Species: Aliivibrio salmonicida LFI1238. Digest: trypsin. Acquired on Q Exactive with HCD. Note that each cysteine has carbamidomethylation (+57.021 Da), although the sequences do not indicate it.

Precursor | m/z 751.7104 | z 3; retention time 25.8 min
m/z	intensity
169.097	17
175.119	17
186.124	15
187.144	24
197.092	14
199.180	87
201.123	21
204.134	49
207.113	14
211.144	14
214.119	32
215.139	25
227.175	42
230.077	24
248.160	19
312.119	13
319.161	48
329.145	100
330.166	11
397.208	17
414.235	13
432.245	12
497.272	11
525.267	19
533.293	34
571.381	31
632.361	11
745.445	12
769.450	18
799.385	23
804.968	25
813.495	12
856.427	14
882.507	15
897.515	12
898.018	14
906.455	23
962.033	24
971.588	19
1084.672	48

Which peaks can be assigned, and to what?
204.134 [y2 +GK] | 319.161 [y3 +D] | 432.245 [y4 +I] | 533.293 [y5 +T] | 632.361 [y6 +V] | 745.445 [y7 +L] | 882.507 [y8 +H] | 799.385 [y14^2] | 906.455 [y16^2 +TL] | 214.119 [b2 +VN] | 329.145 [b3 +D] | 414.235 [y4-H2O] | 197.092 [b2-NH3] | 312.119 [b3-NH3] | 525.267 [b5-H2O] | 186.124 [a2] | 187.144 [internal-IT-CO] | 201.123 [internal-VT] | 215.139 [internal-IT] | 230.077 [internal-ND] | 330.166 [internal-DIT]

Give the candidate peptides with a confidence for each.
{"VNDITLTSTCEHHLVTIDGK": "high"}

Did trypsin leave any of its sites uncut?
No site was missed.

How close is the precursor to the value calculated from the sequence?
-0.6 ppm, based on a calculated m/z of 751.7108.

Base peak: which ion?
The peak at m/z 329.145 is b3: the first 3 residues (VND), charge 1+.